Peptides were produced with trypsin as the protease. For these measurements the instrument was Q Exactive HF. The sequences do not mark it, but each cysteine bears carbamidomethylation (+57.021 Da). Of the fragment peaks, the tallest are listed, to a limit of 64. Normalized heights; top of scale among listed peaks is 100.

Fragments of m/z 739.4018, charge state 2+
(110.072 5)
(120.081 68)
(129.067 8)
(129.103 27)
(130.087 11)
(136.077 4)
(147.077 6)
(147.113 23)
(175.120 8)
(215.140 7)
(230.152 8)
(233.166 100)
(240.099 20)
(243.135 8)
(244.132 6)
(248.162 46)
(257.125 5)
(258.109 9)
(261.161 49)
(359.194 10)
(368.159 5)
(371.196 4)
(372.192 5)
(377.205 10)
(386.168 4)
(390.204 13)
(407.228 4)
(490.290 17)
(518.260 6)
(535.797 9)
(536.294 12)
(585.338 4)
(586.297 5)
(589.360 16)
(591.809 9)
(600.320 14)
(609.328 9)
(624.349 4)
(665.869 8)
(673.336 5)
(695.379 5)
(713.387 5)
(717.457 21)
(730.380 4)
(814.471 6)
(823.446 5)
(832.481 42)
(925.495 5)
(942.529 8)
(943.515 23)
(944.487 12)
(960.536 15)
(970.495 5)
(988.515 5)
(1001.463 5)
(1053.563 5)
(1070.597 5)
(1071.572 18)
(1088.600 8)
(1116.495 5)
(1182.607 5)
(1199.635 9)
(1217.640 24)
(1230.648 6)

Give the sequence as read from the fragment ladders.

Charge 2+ and m/z 739.4018 put the neutral mass of the precursor at 1476.789 Da.

y fragments, read from the C-terminus, starting with one water and one proton (19.018):
y1 147.113: +128.095 = K
y2 248.162: +101.049 = T
y3 377.205: +129.043 = E
y4 490.290: +113.085 = L/I
y5 589.360: +99.070 = V
y6 717.457: +128.097 = K
y7 832.481: +115.024 = perhaps D
y8 960.536: +128.055 = Q
y9 1088.600: +128.064 = Q
y10 1217.640: +129.040 = E
Step from the final y ion to the whole peptide (MH+): 260.16 = a gap that fits F + L/I (order open)

b series read N-terminus first; origin at a proton (1.007):
b2 261.161: +260.154 = a gap that fits F + L/I (order open)
b3 390.204: +129.043 = E
b4 518.260: +128.056 = Q
b 988.515: +470.255 = an unresolved gap
b 1230.648: +242.133 = a gap that fits E + L/I, or K + N (order open)
Subtracting water and the last b ion from MH+: 229.14 = a gap that fits K + T (order open)

Sequence with mass gaps: {260.154}EQQ{115.024}KVLETK. Read L as L or I.

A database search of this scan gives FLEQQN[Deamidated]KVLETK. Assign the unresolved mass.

FL weighs 260.152, for the gap of 260.154.
N[Deamidated] weighs 115.027, for the gap of 115.024.
The peptide's calculated mass is 1476.782 Da.

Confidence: 99%
Fragment annotation: 120.081: imm. F, 129.103: y1-18, 130.087: y1-17, 147.113: y1, 215.140: int LE-28, 230.152: y2-18, 233.166: a2, 240.099: int EQ-18, 243.135: int LE, 244.132: int N[Deamidated]K, 248.162: y2, 257.125: int QQ, 258.109: int EQ, 261.161: b2, 359.194: y3-18, 368.159: int EQQ-18, 371.196: int LEQ, 372.192: b3-18, 377.205: y3, 386.168: int EQQ, 390.204: b3, 490.290: y4, 518.260: b4, 535.797: y9-18(2+), 536.294: y9-17(2+), 589.360: y5, 600.320: y10-18(2+), 609.328: y10(2+), 665.869: y11(2+), 717.457: y6, 814.471: y7-18, 832.481: y7, 942.529: y8-18, 943.515: y8-17, 960.536: y8, 970.495: b8-18, 988.515: b8, 1070.597: y9-18, 1071.572: y9-17, 1088.600: y9, 1199.635: y10-18, 1217.640: y10, 1230.648: b10